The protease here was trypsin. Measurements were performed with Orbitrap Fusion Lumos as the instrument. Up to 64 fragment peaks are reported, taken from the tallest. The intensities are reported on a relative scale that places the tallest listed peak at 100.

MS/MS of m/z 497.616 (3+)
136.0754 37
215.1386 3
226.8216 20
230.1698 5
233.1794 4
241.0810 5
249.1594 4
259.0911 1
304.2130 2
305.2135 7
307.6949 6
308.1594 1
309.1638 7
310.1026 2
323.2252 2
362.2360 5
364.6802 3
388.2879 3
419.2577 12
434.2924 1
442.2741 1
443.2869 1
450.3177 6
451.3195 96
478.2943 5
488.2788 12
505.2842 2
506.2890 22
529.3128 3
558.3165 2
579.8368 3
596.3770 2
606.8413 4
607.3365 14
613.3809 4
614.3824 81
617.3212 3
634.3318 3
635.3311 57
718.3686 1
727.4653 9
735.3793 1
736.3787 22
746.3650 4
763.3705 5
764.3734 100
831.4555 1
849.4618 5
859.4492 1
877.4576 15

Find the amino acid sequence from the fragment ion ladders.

The precursor ion (m/z 497.616, charge 3+) has a neutral mass of 1489.826 Da.

y ions: C-terminus first, starting mass water plus a proton (19.018):
y1 451.3195: +432.3017 = K(+304.21)
y2 614.3824: +163.0629 = Y
y3 727.4653: +113.0829 = L/I
Between the last y ion and the whole peptide (MH+): 763.37 = a gap, left open

b ladder from the N-terminus, baseline proton = 1.007:
b1 362.2360: +361.2287 = G with the terminal +304.21
b2 419.2577: +57.0217 = G
b3 506.2890: +87.0313 = S
b4 635.3311: +129.0421 = E
b5 764.3734: +129.0423 = E
b6 877.4576: +113.0842 = L/I
From the last b ion to the whole peptide (MH+, less water): 595.37 = tentatively K(+304.21) + Y, order unknown

Peptide: [TMTpro]-GGSEELYK[TMTpro] | calculated mass: 1489.827 Da. Note that the steps do not separate L from I.

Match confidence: almost certain, 99%
Fragment ions:
451.3195,y1+
614.3824,y2+
307.6949,y2++
727.4653,y3+
362.2360,b1+
419.2577,b2+
506.2890,b3+
635.3311,b4+
764.3734,b5+
877.4576,b6+
434.2924,y1-NH3+
488.2788,b3-H2O+
617.3212,b4-H2O+
746.3650,b5-H2O+
859.4492,b6-H2O+
478.2943,a3+
607.3365,a4+
736.3787,a5+
849.4618,a6+
241.0810,internal EE-H2O
259.0911,internal EE
136.0754,immonium Y
305.2135,whole tag